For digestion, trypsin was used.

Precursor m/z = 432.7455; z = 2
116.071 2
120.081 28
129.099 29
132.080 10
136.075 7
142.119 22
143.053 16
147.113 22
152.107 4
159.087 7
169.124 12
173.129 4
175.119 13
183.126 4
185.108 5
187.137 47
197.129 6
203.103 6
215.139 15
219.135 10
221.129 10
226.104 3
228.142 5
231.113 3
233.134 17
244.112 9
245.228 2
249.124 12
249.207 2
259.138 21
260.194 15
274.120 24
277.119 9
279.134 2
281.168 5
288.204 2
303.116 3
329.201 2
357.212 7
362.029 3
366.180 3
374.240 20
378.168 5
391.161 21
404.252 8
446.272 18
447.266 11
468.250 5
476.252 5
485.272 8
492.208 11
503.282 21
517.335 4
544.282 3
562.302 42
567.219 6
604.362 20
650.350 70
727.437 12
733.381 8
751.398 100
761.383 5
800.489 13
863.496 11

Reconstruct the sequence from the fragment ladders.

Neutral mass 863.476 Da (precursor m/z 432.7455, 2+).

y ions: C-terminus first, starting mass water plus a proton (19.018):
y1 147.113: +128.095 = K
y2 260.194: +113.081 = L/I
y3 374.240: +114.046 = N
y4 503.282: +129.042 = E
y5 650.350: +147.068 = F
y6 751.398: +101.048 = T
Last y -> MH+ (whole peptide): 113.09 = L/I

Record: peptide ITFENLK, matched; mass 863.475 Da, calculated. The ladders do not distinguish L from I.

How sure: 0.95
Fragment annotation:
ion	m/z
F immonium	120.081
y1	147.113
b2-H2O	197.129
b2	215.139
y2	260.194
y3-NH3	357.212
y3	374.240
int. TFE	378.168
int. FEN	391.161
y4-H2O	485.272
int. TFEN	492.208
y4	503.282
y5	650.350
y6-H2O	733.381
y6	751.398